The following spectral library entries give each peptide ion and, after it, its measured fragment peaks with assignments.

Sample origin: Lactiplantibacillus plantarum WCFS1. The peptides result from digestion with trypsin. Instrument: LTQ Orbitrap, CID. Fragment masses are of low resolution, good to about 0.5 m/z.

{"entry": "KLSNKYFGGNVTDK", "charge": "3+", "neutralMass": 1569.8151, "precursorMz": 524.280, "productMz": [197.24,225.19,226.26,243.17,283.11,336.51,345.34,350.28,353.81,358.80,359.51,363.27,367.70,409.95,418.71,419.37,423.73,427.24,432.61,441.27,443.21,475.49,493.26,500.95,506.85,511.90,512.90,518.62,552.77,554.40,564.79,571.33,572.26,582.53,588.51,590.81,604.84,606.18,609.54,621.88,632.97,633.64,639.68,642.75,655.46,656.74,661.10,665.32,665.98,690.25,691.39,695.38,703.98,704.60,713.14,716.78,721.54,722.19,727.04,753.52,837.48,838.52,1000.33,1001.51], "intensity": [3,2,2,2,4,2,5,10,3,5,3,4,2,2,7,4,3,7,4,4,2,2,3,4,4,2,30,15,2,4,2,11,2,2,2,3,3,2,2,4,4,5,2,3,3,6,3,46,11,34,8,2,4,10,39,2,7,100,5,3,31,4,8,2], "label": ["","b2-NH3","","","","","","","","","","y3","","","","y8^2","","","","b7^2","b4","","","y9^2","","","","parent-H2O^3","","","y10^2","b5","b5 M+1","","","","b11^2","","","y11^2","","","","","b12^2","","","y12^2","","y7","y7 M+1","","","","b13^2","","","y13^2","","","y8","y8 M+1","y9","y9 M+1"]}
Match confidence: 0.99

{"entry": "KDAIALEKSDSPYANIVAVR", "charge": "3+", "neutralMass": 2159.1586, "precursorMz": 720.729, "productMz": [345.21,410.36,442.56,444.43,460.32,501.79,502.48,529.10,536.31,557.12,612.36,619.86,637.27,670.70,671.40,672.46,683.84,687.36,701.33,708.87,710.05,710.97,712.03,736.61,741.40,742.55,743.63,745.19,746.14,759.66,768.36,775.52,794.12,802.63,805.48,828.45,831.73,841.62,842.57,845.12,851.80,858.42,867.13,867.95,870.72,878.22,905.76,914.95,950.73,959.12,959.77,996.12,1002.54,1003.50,1007.90,1016.83,1071.46,1089.56,1090.49,1159.42,1204.56,1205.88,1274.45,1292.43], "intensity": [11,8,11,34,7,29,7,8,13,17,12,10,9,8,49,15,10,7,19,40,10,20,20,16,21,41,17,18,7,12,11,8,16,11,8,11,43,21,13,7,11,15,63,17,9,7,13,11,9,11,25,8,47,12,19,100,9,27,13,8,17,8,8,19], "label": ["y3","","","y4","","y9^2","","","b10^2 or y10-H2O^2","","b6","","","","y6","y6 M+1","","","","","","","","","b7","y7","y7 M+1","","","","","","","b15^2","","","y15^2","","","","","","y16^2","","","","","","","y18^2","","","y9","y9 M+1","","y19^2","b10","y10","y10 M+1","","y11","","",""]}
Match confidence: 0.99

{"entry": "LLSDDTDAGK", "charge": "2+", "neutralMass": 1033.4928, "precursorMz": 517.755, "productMz": [199.18,227.05,275.08,314.41,387.01,411.85,429.43,431.85,438.25,441.74,444.10,466.12,471.70,472.49,473.31,474.41,476.96,487.40,491.16,493.45,495.14,499.38,500.19,500.83,505.52,508.73,509.45,511.33,584.29,606.20,710.56,721.23,742.19,760.34,790.41,808.27,809.16,830.64,921.41,931.69], "intensity": [8,17,3,2,1,1,1,1,1,1,1,2,1,1,2,1,1,1,3,2,1,6,2,1,1,84,5,1,1,4,1,4,1,1,4,100,7,1,2,2], "label": ["a2","b2","y3","","","","","","","","","","","","","","","","y5","","","","","","","parent-H2O^2","","","","y6","","y7","","","","y8","y8 M+1","","",""]}
Match confidence: 0.99

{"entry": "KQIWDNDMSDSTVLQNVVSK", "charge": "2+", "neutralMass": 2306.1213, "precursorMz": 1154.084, "productMz": [546.40,556.55,653.43,656.47,671.38,674.34,787.35,788.54,881.73,886.43,899.64,900.37,901.39,929.50,957.18,961.66,979.09,987.73,1014.89,1029.16,1031.31,1032.41,1074.49,1075.42,1080.93,1090.87,1096.35,1126.93,1132.09,1136.17,1137.23,1145.44,1188.99,1215.52,1233.44,1234.51,1259.66,1276.51,1277.78,1407.66,1408.55,1414.70,1421.69,1422.45,1502.62,1520.59,1521.59,1522.76,1523.90,1616.60,1633.35,1634.30,1636.63,1637.59,1751.83,1752.57,1761.37,1762.41,1919.77,1920.62,1937.64,1938.75,1974.67,1975.96], "intensity": [16,9,8,9,35,17,56,10,7,22,9,33,13,8,11,9,8,37,7,13,13,7,80,33,28,9,7,10,7,52,41,23,15,9,100,29,8,33,22,78,32,10,8,10,15,78,31,24,8,8,23,16,61,35,23,12,24,27,10,9,37,29,27,14], "label": ["y5","","b5-H2O","","b5","y6","y7","y7 M+1","","y8","","b7","b7 M+1","","","","b17-H2O^2","y9","","","b8","b8 M+1","y10","y10 M+1","b19^2 or y19-H2O^2","","","","","","","","","b10-H2O","b10","b10 M+1","y12-NH3","y12","","y13","y13 M+1","","b12","","b13-H2O","b13","b13 M+1","","","b14-NH3","","","y15","y15 M+1","y16","","","","y17-H2O","y17-H2O M+1","y17","y17 M+1","b17",""]}
Match confidence: 0.90

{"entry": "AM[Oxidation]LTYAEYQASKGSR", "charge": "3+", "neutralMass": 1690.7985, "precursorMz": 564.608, "productMz": [167.42,207.16,219.11,332.14,425.03,431.19,433.13,448.86,477.12,506.52,513.19,520.55,525.98,529.06,532.03,534.87,537.44,538.36,540.87,541.58,543.29,544.08,546.24,546.85,548.87,549.83,550.93,552.80,555.10,556.30,558.65,589.34,601.35,602.59,624.98,625.82,630.41,631.24,655.08,660.44,661.06,671.05,672.24,675.13,676.56,679.97,680.94,700.72,704.45,708.41,728.33,733.55,737.40,738.49,745.51,747.12,796.17,811.21,831.21,894.20,913.51,946.27,999.29,1000.50], "intensity": [2,2,3,3,1,1,2,5,3,2,4,2,5,1,3,7,12,2,16,2,20,3,7,1,14,2,1,5,49,5,2,3,2,3,2,1,18,4,2,3,2,3,2,2,2,5,61,2,2,2,12,1,100,3,3,5,2,3,1,3,1,2,1,2], "label": ["","","b2","b3","","","b4","y8^2","","","y9^2","","","","","","","","","","","","","","y10^2","","","","","","","","","","","","y11^2","","","","","","","","","","y12^2","","","","y13-H2O^2","","y13^2","","","","","y14^2","","","","","",""]}
Match confidence: 0.99